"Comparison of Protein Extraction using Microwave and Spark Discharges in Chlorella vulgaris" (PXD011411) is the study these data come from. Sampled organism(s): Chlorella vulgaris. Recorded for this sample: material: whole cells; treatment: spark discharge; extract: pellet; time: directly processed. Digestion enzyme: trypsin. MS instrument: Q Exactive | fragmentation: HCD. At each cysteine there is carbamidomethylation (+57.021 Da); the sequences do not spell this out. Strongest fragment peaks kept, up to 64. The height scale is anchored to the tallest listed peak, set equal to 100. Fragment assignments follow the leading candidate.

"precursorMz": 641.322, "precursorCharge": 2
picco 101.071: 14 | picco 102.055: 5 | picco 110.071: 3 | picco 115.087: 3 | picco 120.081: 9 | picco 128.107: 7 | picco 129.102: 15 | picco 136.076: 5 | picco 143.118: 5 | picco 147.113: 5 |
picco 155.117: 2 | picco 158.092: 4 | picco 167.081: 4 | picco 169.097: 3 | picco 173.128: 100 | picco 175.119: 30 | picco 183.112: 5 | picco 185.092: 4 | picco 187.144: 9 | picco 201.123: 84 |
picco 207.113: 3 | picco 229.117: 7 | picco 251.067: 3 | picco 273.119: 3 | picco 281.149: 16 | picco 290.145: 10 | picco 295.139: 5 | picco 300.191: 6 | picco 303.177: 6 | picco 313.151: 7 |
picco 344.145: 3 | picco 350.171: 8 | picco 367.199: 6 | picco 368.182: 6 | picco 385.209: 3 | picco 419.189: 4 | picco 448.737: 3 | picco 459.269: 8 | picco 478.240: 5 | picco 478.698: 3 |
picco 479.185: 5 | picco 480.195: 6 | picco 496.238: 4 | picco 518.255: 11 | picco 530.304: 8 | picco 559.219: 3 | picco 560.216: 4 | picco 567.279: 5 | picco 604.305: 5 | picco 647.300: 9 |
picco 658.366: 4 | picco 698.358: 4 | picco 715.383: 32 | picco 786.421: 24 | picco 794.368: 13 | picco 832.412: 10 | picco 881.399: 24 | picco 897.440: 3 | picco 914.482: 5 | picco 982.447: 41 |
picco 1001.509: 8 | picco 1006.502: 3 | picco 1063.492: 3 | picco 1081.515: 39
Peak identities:
102.055 → Imm-E
120.081 → Imm-F
158.092 → y1-NH3
173.128 → a2
175.119 → y1
183.112 → b2-H2O
201.123 → b2
229.117 → internal EV
273.119 → y2-NH3
290.145 → y2
300.191 → b3
344.145 → internal VED
419.189 → y3
518.255 → y4
647.300 → y5
794.368 → y6
881.399 → y7
982.447 → y8
1081.515 → y9
Putative peptide: TVVTSFEVEDR, 99%
Chemical formula: C55H88N14O21; Share of listed intensity explained: 58%; Bonds covered: 9 of 10; Protein match: PsbP C-terminal domain-containing protein (D9Q98_008738, A0A9D4TIJ1); Residues the ladder does not order: T1-V2